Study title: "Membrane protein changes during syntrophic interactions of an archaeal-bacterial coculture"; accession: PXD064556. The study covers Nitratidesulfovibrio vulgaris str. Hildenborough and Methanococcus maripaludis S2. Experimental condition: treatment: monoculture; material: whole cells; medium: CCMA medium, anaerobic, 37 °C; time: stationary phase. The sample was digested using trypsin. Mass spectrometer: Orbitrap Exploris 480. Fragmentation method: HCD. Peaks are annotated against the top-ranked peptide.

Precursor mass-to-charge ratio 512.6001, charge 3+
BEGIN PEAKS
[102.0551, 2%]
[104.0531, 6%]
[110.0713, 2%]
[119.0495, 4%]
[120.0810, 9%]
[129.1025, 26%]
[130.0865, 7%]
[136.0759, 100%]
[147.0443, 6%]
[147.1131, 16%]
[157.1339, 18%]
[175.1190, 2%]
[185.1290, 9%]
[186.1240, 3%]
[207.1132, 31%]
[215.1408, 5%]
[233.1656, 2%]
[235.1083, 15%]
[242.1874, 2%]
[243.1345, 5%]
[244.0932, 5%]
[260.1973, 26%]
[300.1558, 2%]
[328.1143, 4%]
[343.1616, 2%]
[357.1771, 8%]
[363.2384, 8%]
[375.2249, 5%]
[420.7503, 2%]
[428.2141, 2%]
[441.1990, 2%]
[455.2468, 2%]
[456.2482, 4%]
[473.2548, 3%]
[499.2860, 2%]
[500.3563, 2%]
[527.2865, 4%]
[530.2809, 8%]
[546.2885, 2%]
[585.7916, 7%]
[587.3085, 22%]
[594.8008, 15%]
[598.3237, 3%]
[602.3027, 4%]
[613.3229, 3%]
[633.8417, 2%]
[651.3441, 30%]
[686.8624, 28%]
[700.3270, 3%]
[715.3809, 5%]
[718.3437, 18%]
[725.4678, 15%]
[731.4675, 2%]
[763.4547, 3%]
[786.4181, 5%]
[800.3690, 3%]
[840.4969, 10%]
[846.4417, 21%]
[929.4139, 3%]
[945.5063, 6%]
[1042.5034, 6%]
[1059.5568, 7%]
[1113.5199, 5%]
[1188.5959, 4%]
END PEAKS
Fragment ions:
imm E	102.0551
imm M	104.0531
y1-H2O	129.1025
y1-NH3	130.0865
imm Y	136.0759
y1	147.1131
int. AI-CO	157.1339
int. AI	185.1290
a2	207.1132
int. IE-CO	215.1408
b2	235.1083
y2-H2O	242.1874
int. IE	243.1345
int. EN	244.0932
y2	260.1973
int. PDD	328.1143
int. ENV	343.1616
int. IEN	357.1771
y3	375.2249
int. AIEN	428.2141
int. PDDL	441.1990
int. IENV	456.2482
y8(2+)	473.2548
y9(2+)	530.2809
y10-H2O(2+)	585.7916
y5	587.3085
y10(2+)	594.8008
y11(2+)	651.3441
y12(2+)	686.8624
y6	718.3437
y7	846.4417
y8	945.5063
y9	1059.5568
y10	1188.5959
Putative peptide: YAIENVKMPDDLK
Confidence: 0.99
PTMs: none | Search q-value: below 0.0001 | From protein: Phosphoenolpyruvate synthase (ppsA, Q6LY97) | Taxon: Methanococcus maripaludis | Measured neutral mass: 1534.778 Da